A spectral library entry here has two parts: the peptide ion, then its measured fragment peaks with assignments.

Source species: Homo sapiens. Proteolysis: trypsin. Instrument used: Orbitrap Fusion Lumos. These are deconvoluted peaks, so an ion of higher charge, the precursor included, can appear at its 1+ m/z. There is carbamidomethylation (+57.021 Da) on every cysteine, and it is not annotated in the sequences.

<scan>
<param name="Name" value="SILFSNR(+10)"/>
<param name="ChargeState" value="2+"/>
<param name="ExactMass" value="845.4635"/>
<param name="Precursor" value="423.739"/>
<msms>
<ion mass_to_charge="646.355" rel="999" ion="y5"/>
<ion mass_to_charge="173.129" rel="655" ion="a2"/>
<ion mass_to_charge="533.271" rel="446" ion="y4"/>
<ion mass_to_charge="662.307" rel="352"/>
<ion mass_to_charge="157.134" rel="342"/>
<ion mass_to_charge="201.124" rel="249" ion="b2"/>
<ion mass_to_charge="386.203" rel="166" ion="y3"/>
<ion mass_to_charge="185.128" rel="97" ion="y1"/>
<ion mass_to_charge="269.170" rel="68"/>
<ion mass_to_charge="120.081" rel="67" ion="immonium F"/>
<ion mass_to_charge="265.119" rel="64"/>
<ion mass_to_charge="547.280" rel="63"/>
<ion mass_to_charge="416.239" rel="62"/>
<ion mass_to_charge="137.117" rel="56"/>
<ion mass_to_charge="633.324" rel="51"/>
<ion mass_to_charge="136.076" rel="51"/>
<ion mass_to_charge="247.075" rel="50"/>
<ion mass_to_charge="233.165" rel="47"/>
<ion mass_to_charge="293.114" rel="46"/>
<ion mass_to_charge="110.071" rel="45"/>
<ion mass_to_charge="277.056" rel="43"/>
<ion mass_to_charge="461.276" rel="39" ion="b4"/>
<ion mass_to_charge="645.352" rel="35"/>
<ion mass_to_charge="628.335" rel="33"/>
<ion mass_to_charge="750.433" rel="32"/>
<ion mass_to_charge="348.191" rel="31" ion="int. LFS"/>
<ion mass_to_charge="252.144" rel="29"/>
<ion mass_to_charge="129.102" rel="28"/>
<ion mass_to_charge="130.065" rel="28"/>
<ion mass_to_charge="406.181" rel="26"/>
<ion mass_to_charge="817.502" rel="23"/>
<ion mass_to_charge="219.080" rel="23"/>
<ion mass_to_charge="295.067" rel="22"/>
<ion mass_to_charge="155.127" rel="20"/>
<ion mass_to_charge="314.208" rel="20" ion="b3"/>
<ion mass_to_charge="394.145" rel="20"/>
<ion mass_to_charge="371.961" rel="20"/>
<ion mass_to_charge="607.364" rel="19"/>
<ion mass_to_charge="532.270" rel="18"/>
<ion mass_to_charge="235.145" rel="18"/>
<ion mass_to_charge="571.819" rel="18"/>
<ion mass_to_charge="262.119" rel="18"/>
<ion mass_to_charge="300.156" rel="17"/>
<ion mass_to_charge="185.165" rel="17"/>
<ion mass_to_charge="645.279" rel="17"/>
<ion mass_to_charge="368.179" rel="16"/>
<ion mass_to_charge="732.392" rel="15"/>
<ion mass_to_charge="128.107" rel="14"/>
<ion mass_to_charge="396.196" rel="14"/>
<ion mass_to_charge="353.951" rel="14"/>
<ion mass_to_charge="229.119" rel="14"/>
<ion mass_to_charge="243.134" rel="13"/>
<ion mass_to_charge="695.228" rel="12"/>
<ion mass_to_charge="175.119" rel="12"/>
<ion mass_to_charge="775.390" rel="11"/>
<ion mass_to_charge="213.954" rel="11"/>
<ion mass_to_charge="334.104" rel="11"/>
<ion mass_to_charge="644.292" rel="11"/>
<ion mass_to_charge="209.104" rel="11"/>
<ion mass_to_charge="450.756" rel="10"/>
<ion mass_to_charge="515.277" rel="10"/>
<ion mass_to_charge="234.133" rel="10"/>
<ion mass_to_charge="159.092" rel="10"/>
<ion mass_to_charge="604.220" rel="10"/>
</msms>
</scan>
Assignment confidence: 85%

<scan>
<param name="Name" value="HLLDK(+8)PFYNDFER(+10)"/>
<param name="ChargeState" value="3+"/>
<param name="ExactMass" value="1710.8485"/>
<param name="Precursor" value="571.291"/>
<msms>
<ion mass_to_charge="1712.856" rel="999"/>
<ion mass_to_charge="1097.493" rel="473" ion="y8"/>
<ion mass_to_charge="1461.714" rel="329" ion="y11"/>
<ion mass_to_charge="853.372" rel="280" ion="y6"/>
<ion mass_to_charge="994.538" rel="240"/>
<ion mass_to_charge="298.211" rel="220"/>
<ion mass_to_charge="897.480" rel="217"/>
<ion mass_to_charge="251.148" rel="190" ion="b2"/>
<ion mass_to_charge="917.494" rel="154"/>
<ion mass_to_charge="110.071" rel="153" ion="immonium H"/>
<ion mass_to_charge="223.155" rel="141" ion="a2"/>
<ion mass_to_charge="1123.672" rel="140"/>
<ion mass_to_charge="1574.798" rel="123" ion="y12"/>
<ion mass_to_charge="1000.442" rel="111" ion="y7"/>
<ion mass_to_charge="1233.603" rel="108" ion="y9"/>
<ion mass_to_charge="690.309" rel="107" ion="y5"/>
<ion mass_to_charge="137.116" rel="93"/>
<ion mass_to_charge="844.397" rel="90"/>
<ion mass_to_charge="200.139" rel="88"/>
<ion mass_to_charge="922.452" rel="88"/>
<ion mass_to_charge="185.127" rel="86" ion="y1"/>
<ion mass_to_charge="711.401" rel="84"/>
<ion mass_to_charge="688.350" rel="82"/>
<ion mass_to_charge="129.102" rel="79"/>
<ion mass_to_charge="802.410" rel="77"/>
<ion mass_to_charge="915.494" rel="76"/>
<ion mass_to_charge="1713.586" rel="66"/>
<ion mass_to_charge="136.076" rel="66" ion="immonium Y"/>
<ion mass_to_charge="120.081" rel="66" ion="immonium F"/>
<ion mass_to_charge="228.134" rel="57"/>
<ion mass_to_charge="217.134" rel="54"/>
<ion mass_to_charge="193.097" rel="52"/>
<ion mass_to_charge="199.181" rel="50"/>
<ion mass_to_charge="461.239" rel="49" ion="y3"/>
<ion mass_to_charge="173.129" rel="45"/>
<ion mass_to_charge="227.175" rel="43"/>
<ion mass_to_charge="245.129" rel="43"/>
<ion mass_to_charge="873.509" rel="43"/>
<ion mass_to_charge="479.261" rel="41" ion="b4"/>
<ion mass_to_charge="430.249" rel="41" ion="b7^2+"/>
<ion mass_to_charge="185.165" rel="38"/>
<ion mass_to_charge="835.417" rel="36"/>
<ion mass_to_charge="722.350" rel="36" ion="y11-H2O^2+"/>
<ion mass_to_charge="553.763" rel="34"/>
<ion mass_to_charge="430.210" rel="32"/>
<ion mass_to_charge="457.806" rel="32"/>
<ion mass_to_charge="143.118" rel="32"/>
<ion mass_to_charge="493.207" rel="31"/>
<ion mass_to_charge="364.234" rel="30" ion="b3"/>
<ion mass_to_charge="401.710" rel="29"/>
<ion mass_to_charge="201.124" rel="29"/>
<ion mass_to_charge="697.327" rel="28"/>
<ion mass_to_charge="599.303" rel="28"/>
<ion mass_to_charge="244.092" rel="27"/>
<ion mass_to_charge="846.463" rel="26"/>
<ion mass_to_charge="270.181" rel="25"/>
<ion mass_to_charge="598.324" rel="24"/>
<ion mass_to_charge="285.510" rel="23"/>
<ion mass_to_charge="346.224" rel="22" ion="b3-H2O"/>
<ion mass_to_charge="279.706" rel="22"/>
<ion mass_to_charge="576.267" rel="22" ion="y4"/>
<ion mass_to_charge="223.637" rel="21"/>
<ion mass_to_charge="807.438" rel="20"/>
<ion mass_to_charge="353.217" rel="20"/>
</msms>
</scan>
Assignment confidence: 99%